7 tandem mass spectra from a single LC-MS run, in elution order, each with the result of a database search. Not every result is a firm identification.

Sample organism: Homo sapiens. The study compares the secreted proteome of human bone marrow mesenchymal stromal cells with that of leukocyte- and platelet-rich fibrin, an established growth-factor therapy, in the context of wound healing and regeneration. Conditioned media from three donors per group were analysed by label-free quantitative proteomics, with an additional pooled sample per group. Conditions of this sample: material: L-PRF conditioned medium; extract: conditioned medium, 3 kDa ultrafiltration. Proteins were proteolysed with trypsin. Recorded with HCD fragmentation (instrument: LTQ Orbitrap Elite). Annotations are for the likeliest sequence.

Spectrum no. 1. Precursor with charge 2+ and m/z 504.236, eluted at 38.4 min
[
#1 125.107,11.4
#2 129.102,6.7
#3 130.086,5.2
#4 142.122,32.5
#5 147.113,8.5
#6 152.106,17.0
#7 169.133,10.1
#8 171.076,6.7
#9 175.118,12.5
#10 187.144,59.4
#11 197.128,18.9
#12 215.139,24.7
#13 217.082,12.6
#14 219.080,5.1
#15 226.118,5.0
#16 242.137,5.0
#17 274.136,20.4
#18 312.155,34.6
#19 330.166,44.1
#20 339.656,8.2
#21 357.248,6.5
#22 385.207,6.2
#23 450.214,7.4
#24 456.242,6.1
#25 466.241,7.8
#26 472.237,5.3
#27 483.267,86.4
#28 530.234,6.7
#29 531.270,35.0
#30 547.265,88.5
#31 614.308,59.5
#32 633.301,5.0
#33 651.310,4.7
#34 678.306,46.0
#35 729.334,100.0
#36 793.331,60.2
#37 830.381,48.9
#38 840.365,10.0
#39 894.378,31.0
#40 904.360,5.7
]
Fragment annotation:
| m/z | ion |
|---|---|
| 175.118 | y1 |
| 450.214 | y3 |
| 547.265 | y4 |
| 274.136 | y4^2+ |
| 678.306 | y5 |
| 339.656 | y5^2+ |
| 793.331 | y6 |
| 894.378 | y7 |
| 215.139 | b2 |
| 330.166 | b3 |
| 483.267 | y4-64 |
| 530.234 | y4-17 |
| 242.137 | y4-64^2+ |
| 614.308 | y5-64 |
| 729.334 | y6-64 |
| 830.381 | y7-64 |
| 197.128 | b2-18 |
| 312.155 | b3-18 |
| 187.144 | a2 |
| 472.237 | prec-64^2+ |
| 217.082 | TD internal |
| 226.118 | PQ internal |
Assignment: LTDMPQM[+15.9949]R [very strong]
Modifications: oxidation on M7
Molecular formula: C40H70N12O14S2
Intensity explained: 81%
Protein's organism: Homo sapiens

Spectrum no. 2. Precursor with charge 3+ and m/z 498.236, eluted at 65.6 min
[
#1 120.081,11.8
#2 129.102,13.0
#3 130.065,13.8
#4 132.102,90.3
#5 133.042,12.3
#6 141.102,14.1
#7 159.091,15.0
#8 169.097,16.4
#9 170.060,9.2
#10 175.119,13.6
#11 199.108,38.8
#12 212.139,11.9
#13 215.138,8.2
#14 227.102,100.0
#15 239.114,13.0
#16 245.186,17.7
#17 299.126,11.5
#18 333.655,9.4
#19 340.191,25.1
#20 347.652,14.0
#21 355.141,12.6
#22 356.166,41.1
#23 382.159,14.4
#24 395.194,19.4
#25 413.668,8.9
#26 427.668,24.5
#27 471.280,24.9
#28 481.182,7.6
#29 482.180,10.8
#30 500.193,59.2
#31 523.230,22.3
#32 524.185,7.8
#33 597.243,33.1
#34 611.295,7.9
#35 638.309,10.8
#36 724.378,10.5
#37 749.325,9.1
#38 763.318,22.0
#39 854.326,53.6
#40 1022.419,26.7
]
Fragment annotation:
| m/z | ion |
|---|---|
| 132.102 | y1 |
| 245.186 | y2 |
| 471.280 | y4 |
| 239.114 | b2 |
| 500.193 | b4 |
| 597.243 | b5 |
| 299.126 | b5^2+ |
| 347.652 | b6^2+ |
| 854.326 | b7 |
| 427.668 | b7^2+ |
| 1022.419 | b9 |
| 482.180 | b4-18 |
| 141.102 | PA-28 internal |
| 169.097 | PA internal |
| 199.108 | PE-28 internal |
| 227.102 | PE internal |
| 355.141 | C[+57.0215]PP internal |
| 395.194 | PAPE internal |
| 523.230 | PPC[+57.0215]PA internal |
| 133.042 | immonium C(cam) |
Assignment: THTC[+57.0215]PPC[+57.0215]PAPELL [very strong]
Modifications: carbamidomethylation on C4 and carbamidomethylation on C7
Molecular formula: C64H101N17O20S2
Intensity explained: 69%

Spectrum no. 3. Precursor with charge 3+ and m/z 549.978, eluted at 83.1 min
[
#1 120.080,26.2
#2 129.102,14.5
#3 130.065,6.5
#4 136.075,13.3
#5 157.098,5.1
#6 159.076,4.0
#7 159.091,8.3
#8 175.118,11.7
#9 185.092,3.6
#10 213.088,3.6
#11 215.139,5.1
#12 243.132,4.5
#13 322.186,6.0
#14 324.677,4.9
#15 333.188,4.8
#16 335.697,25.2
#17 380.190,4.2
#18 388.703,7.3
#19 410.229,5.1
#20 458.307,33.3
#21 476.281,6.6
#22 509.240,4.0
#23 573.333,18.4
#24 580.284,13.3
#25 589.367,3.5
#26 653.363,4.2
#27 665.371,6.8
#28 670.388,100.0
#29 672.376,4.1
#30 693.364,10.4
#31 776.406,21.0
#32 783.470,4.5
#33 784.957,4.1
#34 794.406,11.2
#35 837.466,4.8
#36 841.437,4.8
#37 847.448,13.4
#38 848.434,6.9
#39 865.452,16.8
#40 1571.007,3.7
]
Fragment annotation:
| m/z | ion |
|---|---|
| 175.118 | y1 |
| 458.307 | y4 |
| 573.333 | y5 |
| 670.388 | y6 |
| 335.697 | y6^2+ |
| 783.470 | y7 |
| 322.186 | b3 |
| 580.284 | b6 |
| 693.364 | b7 |
| 794.406 | b8 |
| 865.452 | b9 |
| 653.363 | y6-17 |
| 776.406 | b8-18 |
| 388.703 | b8-18^2+ |
| 847.448 | b9-18 |
| 848.434 | b9-17 |
| 665.371 | a7 |
| 185.092 | PD-28 internal |
| 213.088 | PD internal |
| 215.139 | LT internal |
Assignment: ALHSNGLTALPDGLLR [very strong]
Modifications: none
Molecular formula: C72H122N22O22
Intensity explained: 70%
Protein's organism: Homo sapiens

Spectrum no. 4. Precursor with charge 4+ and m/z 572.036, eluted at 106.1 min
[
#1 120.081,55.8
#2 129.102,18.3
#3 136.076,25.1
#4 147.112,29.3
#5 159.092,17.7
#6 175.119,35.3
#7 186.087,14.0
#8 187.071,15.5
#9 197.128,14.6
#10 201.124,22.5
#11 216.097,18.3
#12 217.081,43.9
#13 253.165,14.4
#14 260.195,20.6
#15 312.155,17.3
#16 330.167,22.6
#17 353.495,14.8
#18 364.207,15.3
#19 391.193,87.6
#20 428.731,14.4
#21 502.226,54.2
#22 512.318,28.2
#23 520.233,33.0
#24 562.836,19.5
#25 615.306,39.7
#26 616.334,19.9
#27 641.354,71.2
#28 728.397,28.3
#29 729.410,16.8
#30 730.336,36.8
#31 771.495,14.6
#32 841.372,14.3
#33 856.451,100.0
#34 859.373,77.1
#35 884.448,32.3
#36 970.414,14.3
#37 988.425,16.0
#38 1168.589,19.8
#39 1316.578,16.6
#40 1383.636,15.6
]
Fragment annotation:
| m/z | ion |
|---|---|
| 175.119 | y1 |
| 391.193 | y3 |
| 502.226 | y4 |
| 615.306 | y5 |
| 730.336 | y6 |
| 859.373 | y7 |
| 1316.578 | y11 |
| 512.318 | b4 |
| 641.354 | b5 |
| 728.397 | b6 |
| 856.451 | b7 |
| 428.731 | b7^2+ |
| 841.372 | y7-18 |
| 970.414 | y8-17 |
| 253.165 | b2-17 |
| 1168.589 | b10-17 |
| 201.124 | IS internal |
| 216.097 | SQ internal |
| 217.081 | ES internal |
| 312.155 | LE[-18.0106]S internal |
| 330.167 | LES internal |
Assignment: IRELESQISELQEDLE[-18.0106]SER [moderate]; else IRELESQISELQED[-18.0106]LESER [very weak]
The doubt is over which residue is modified.
Protein's organism: Homo sapiens

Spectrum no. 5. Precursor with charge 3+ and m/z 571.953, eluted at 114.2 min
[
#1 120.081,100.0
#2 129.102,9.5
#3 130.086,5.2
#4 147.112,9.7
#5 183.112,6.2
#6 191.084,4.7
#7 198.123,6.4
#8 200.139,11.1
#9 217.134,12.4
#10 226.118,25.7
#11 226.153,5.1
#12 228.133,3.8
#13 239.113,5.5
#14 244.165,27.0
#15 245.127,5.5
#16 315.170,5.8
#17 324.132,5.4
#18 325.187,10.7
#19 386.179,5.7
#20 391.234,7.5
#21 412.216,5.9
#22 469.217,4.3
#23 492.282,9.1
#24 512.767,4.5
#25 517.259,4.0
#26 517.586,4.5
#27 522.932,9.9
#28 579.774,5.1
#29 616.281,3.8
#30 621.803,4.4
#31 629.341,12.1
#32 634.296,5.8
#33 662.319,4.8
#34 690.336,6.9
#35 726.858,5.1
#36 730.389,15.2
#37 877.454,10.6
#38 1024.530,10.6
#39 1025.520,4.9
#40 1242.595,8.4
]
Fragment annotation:
| m/z | ion |
|---|---|
| 147.112 | y1 |
| 244.165 | y2 |
| 391.234 | y3 |
| 492.282 | y4 |
| 629.341 | y5 |
| 315.170 | y5^2+ |
| 730.389 | y6 |
| 877.454 | y7 |
| 1024.530 | y8 |
| 512.767 | y8^2+ |
| 1242.595 | y10 |
| 621.803 | y10^2+ |
| 522.932 | y13^3+ |
| 245.127 | b2 |
| 690.336 | b6 |
| 662.319 | b11^2+ |
| 129.102 | y1-18 |
| 130.086 | y1-17 |
| 226.153 | y2-18 |
| 726.858 | y12-17^2+ |
| 217.134 | a2 |
| 198.123 | PQ-28 internal |
| 200.139 | QV-28 internal |
| 226.118 | PQ internal |
| 228.133 | QV internal |
| 239.113 | TH internal |
| 325.187 | PQV internal |
| 412.216 | PQVS internal |
| 120.081 | immonium F |
Assignment: FPQVSMFFTHTFPK [very strong]
Modifications: none
Molecular formula: C84H116N18O19S
Intensity explained: 87%
Protein's organism: Homo sapiens

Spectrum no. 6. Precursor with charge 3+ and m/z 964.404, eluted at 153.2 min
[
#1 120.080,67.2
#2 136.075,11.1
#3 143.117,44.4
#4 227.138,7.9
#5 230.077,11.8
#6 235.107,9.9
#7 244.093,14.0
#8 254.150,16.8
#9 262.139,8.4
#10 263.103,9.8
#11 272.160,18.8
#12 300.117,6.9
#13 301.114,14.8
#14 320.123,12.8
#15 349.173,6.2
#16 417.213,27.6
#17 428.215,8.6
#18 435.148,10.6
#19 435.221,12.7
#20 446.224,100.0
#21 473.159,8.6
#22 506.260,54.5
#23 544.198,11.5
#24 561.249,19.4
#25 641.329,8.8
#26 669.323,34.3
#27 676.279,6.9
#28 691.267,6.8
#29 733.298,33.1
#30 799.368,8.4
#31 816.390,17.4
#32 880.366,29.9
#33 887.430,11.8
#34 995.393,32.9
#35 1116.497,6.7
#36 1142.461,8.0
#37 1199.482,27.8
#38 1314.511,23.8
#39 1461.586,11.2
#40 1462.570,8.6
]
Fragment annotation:
| m/z | ion |
|---|---|
| 262.139 | y2 |
| 349.173 | y3 |
| 446.224 | y4 |
| 561.249 | y5 |
| 676.279 | y6 |
| 733.298 | y7 |
| 880.366 | y8 |
| 995.393 | y9 |
| 1142.461 | y10 |
| 1199.482 | y11 |
| 1314.511 | y12 |
| 1461.586 | y13 |
| 272.160 | b2 |
| 435.221 | b3 |
| 506.260 | b4 |
| 669.323 | b5 |
| 816.390 | b6 |
| 887.430 | b7 |
| 1116.497 | b10 |
| 428.215 | y4-18 |
| 254.150 | b2-18 |
| 417.213 | b3-18 |
| 143.117 | a1 |
| 641.329 | a5 |
| 230.077 | GGD internal |
| 235.107 | YA internal |
| 244.093 | GDA internal |
| 263.103 | FD internal |
| 300.117 | DPS internal |
| 301.114 | AGGD internal |
| 320.123 | FDG internal |
| 435.148 | DGFD internal |
| 120.080 | immonium F |
| 136.075 | immonium Y |
Assignment: [+57.0215]-LTYAYFAGGDAGDAFDGFDFGDDPSDK [moderate]

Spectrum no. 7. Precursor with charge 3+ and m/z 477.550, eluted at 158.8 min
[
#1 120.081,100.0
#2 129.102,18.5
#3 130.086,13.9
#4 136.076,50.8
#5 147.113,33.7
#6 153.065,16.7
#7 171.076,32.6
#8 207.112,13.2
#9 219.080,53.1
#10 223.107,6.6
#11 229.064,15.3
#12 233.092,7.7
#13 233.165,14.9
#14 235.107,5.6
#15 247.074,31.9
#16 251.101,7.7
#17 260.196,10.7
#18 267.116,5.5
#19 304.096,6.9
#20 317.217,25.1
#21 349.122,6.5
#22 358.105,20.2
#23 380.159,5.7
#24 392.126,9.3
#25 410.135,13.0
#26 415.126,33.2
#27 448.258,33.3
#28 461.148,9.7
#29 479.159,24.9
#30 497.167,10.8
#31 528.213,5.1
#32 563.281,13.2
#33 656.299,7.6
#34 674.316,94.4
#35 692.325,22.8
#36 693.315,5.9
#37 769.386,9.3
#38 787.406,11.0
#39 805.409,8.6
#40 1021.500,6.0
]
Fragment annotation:
| m/z | ion |
|---|---|
| 147.113 | y1 |
| 260.196 | y2 |
| 317.217 | y3 |
| 448.258 | y4 |
| 563.281 | y5 |
| 674.316 | y6 |
| 787.406 | y7 |
| 1021.500 | y9 |
| 247.074 | b2 |
| 410.135 | b3 |
| 497.167 | b4 |
| 129.102 | y1-18 |
| 130.086 | y1-17 |
| 656.299 | y6-18 |
| 769.386 | y7-18 |
| 229.064 | b2-18 |
| 392.126 | b3-18 |
| 479.159 | b4-18 |
| 219.080 | a2 |
| 207.112 | SF-28 internal |
| 223.107 | YS-28 internal |
| 233.092 | YS-18 internal |
| 235.107 | SF internal |
| 251.101 | YS internal |
| 304.096 | DMG internal |
| 358.105 | Q[-17.0265]DM internal |
| 415.126 | Q[-17.0265]DMG internal |
| 120.081 | immonium F |
| 136.076 | immonium Y |
Assignment: DMYSFLQ[-17.0265]DMGLK [moderate]